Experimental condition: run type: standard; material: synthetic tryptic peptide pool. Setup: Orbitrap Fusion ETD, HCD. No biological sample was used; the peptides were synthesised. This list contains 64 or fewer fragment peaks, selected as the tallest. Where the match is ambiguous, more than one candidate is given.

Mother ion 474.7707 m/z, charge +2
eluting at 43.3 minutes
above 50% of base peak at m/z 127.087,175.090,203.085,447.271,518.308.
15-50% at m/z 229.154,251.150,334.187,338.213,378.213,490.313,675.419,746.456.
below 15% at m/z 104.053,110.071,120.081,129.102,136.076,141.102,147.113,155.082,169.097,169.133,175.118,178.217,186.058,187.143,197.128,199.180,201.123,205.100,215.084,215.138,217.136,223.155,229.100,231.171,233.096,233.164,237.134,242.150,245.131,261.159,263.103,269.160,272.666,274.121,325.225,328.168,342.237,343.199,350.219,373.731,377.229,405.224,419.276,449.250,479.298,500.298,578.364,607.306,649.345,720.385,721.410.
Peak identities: 229.154: y2+, 342.237: y3+, 479.298: y4+, 578.364: y5+, 675.419: y6+, 338.213: y6++, 746.456: y7+, 373.731: y7++, 203.085: b2+, 274.121: b3+, 607.306: b6+, 720.385: b7+, 175.090: a2+, 141.102: AP-CO internal, 169.097: AP internal, 169.133: PV-CO internal, 197.128: PV internal, 223.155: HL-CO internal, 237.134: VH internal, 251.150: HL internal, 334.187: PVH internal, 350.219: VHL internal, 405.224: APVH internal, 447.271: PVHL internal, 104.053: immonium M, 110.071: immonium H
Candidates:
1. AMAPVHLPL	almost certain, 99%
Modified residues: none | Molecular formula: C44H73N11O10S | Calculated mass: 947.5263 Da | Mass error: +0.6 ppm | Cleavages seen: 6 of 8 | Neutral mass: 947.527 Da | Specificity: one end was not made by the enzyme | Residues whose order the peaks leave open: A1-M2, P8-L9